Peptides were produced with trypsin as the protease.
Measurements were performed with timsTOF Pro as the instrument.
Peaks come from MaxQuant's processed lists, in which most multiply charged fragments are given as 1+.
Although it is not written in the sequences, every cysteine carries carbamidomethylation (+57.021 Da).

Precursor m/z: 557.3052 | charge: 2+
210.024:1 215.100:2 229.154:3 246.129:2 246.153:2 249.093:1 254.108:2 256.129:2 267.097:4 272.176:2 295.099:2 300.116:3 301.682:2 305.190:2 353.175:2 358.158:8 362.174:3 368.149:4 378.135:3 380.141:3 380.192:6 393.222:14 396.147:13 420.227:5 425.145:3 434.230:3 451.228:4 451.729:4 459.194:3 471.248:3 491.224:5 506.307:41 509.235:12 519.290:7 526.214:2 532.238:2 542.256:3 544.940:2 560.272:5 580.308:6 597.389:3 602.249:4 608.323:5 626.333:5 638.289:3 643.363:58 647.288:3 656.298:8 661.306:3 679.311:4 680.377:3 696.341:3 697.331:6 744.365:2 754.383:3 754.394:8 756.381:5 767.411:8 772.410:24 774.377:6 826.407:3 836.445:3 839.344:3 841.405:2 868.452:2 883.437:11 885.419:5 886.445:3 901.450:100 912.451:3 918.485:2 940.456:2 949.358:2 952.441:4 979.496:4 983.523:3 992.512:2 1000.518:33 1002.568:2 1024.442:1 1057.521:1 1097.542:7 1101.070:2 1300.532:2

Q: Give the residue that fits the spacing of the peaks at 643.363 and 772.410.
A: The gap comes to 129.047. The residue that fits is glutamate (E), residue mass 129.043.

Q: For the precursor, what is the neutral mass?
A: Take the m/z, subtract 1.00728, multiply what remains by 2, and you get 1112.596 Da.

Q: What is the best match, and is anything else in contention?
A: LVEEHLFAR, firm

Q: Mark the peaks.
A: 246.15 (y2), 358.16 (VEE internal), 380.19 (EHL internal), 393.22 (y3), 396.15 (EEH internal), 451.23 (y7^2+), 451.73 (y7^2+ M+1), 471.25 (b4), 506.31 (y4), 509.24 (EEHL internal), 626.33 (y5-17), 643.36 (y5), 754.39 (y6-18), 772.41 (y6), 868.45 (b7), 883.44 (y7-18), 901.45 (y7), 1000.52 (y8)

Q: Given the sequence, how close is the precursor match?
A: The error is -1.8 ppm relative to the theoretical m/z of 557.3062.

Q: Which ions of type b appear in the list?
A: b4 and b7.